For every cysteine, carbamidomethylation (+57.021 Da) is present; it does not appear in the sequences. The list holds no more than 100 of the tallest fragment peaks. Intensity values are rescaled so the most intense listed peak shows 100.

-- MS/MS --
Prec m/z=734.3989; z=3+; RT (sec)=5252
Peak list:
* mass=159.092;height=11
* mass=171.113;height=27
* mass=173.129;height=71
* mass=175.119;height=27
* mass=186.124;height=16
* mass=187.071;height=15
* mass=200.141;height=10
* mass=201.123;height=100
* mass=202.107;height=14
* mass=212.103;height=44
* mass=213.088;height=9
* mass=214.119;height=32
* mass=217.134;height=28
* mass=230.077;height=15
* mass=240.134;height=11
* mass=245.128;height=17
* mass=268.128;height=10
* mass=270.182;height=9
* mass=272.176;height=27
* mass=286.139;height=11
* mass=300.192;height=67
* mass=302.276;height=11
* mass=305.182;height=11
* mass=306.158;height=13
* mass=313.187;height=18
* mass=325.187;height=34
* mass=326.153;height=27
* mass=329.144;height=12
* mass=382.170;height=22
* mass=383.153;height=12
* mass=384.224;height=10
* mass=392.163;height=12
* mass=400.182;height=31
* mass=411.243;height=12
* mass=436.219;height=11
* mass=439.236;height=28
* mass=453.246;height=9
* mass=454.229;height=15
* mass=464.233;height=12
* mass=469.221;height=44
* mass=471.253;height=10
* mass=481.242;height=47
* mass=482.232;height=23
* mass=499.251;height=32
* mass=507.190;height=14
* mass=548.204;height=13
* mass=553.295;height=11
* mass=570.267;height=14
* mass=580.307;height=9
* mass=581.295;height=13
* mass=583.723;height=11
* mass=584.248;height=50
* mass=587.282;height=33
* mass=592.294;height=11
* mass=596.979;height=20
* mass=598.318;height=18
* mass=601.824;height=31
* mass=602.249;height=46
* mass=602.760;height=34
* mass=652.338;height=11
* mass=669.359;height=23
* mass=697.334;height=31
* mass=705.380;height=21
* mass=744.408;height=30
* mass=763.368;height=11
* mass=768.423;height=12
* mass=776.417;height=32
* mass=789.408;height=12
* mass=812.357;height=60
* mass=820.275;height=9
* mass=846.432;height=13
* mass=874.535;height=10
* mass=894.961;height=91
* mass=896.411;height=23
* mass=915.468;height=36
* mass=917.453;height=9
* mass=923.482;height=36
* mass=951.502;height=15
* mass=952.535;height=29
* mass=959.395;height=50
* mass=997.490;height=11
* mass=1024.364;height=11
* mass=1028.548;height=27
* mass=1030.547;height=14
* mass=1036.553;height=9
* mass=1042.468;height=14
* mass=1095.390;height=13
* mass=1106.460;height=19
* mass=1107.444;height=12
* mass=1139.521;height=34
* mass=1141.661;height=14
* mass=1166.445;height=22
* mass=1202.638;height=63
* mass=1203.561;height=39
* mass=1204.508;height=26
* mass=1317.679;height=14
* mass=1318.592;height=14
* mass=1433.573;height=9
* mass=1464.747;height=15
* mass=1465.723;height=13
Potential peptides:
#1 TVVLPNIFDPSELRSDITGK (confidence 99%)
Modified residues: none
Molecular formula: C98H161N25O32
Calculated mass: 2200.1739 Da
Share of listed intensity explained: 27%
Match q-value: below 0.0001
Source protein: biotin carboxylase (ACC, D7G4Z4)
Species: Ectocarpus siliculosus
Fragment annotation: {"305.182": "y3", "776.417": "y7", "553.295": "y10 2+", "1202.638": "y11", "601.824": "y11 2+", "1317.679": "y12", "1464.747": "y13", "789.408": "y14 2+", "846.432": "y15 2+", "894.961": "y16 2+", "951.502": "y17 2+", "201.123": "b2", "300.192": "b3", "186.124": "y2-H2O", "173.129": "a2", "325.187": "int(LPN)", "587.282": "int(PNIFD)"}
Probable second peptide in the scan: EGVNVVAVNDPFM(+15.99)DIDYMR, charge 3, m/z 734.01; its peaks: y1 175.119, b2 187.071, b3 286.139, y2 306.158, b4 400.182, y3 469.221, b5 499.251, y4 584.248, b6 598.318, b7 669.359, y5 697.334, b8 768.423, y6 812.357, y7 959.395, b10 997.490, y8 1106.460

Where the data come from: The sample was prepared from Ectocarpus siliculosus. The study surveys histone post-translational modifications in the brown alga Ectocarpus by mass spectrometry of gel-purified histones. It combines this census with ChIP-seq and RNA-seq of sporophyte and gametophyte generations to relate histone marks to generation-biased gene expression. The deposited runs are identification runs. Experimental condition: strain: Ec32; material: histones from isolated nuclei; extract: acid-extracted histones, SDS-PAGE gel band, protease digest. Digestion enzyme: trypsin. Mass spectrometer Q Exactive HF-X, fragmentation HCD.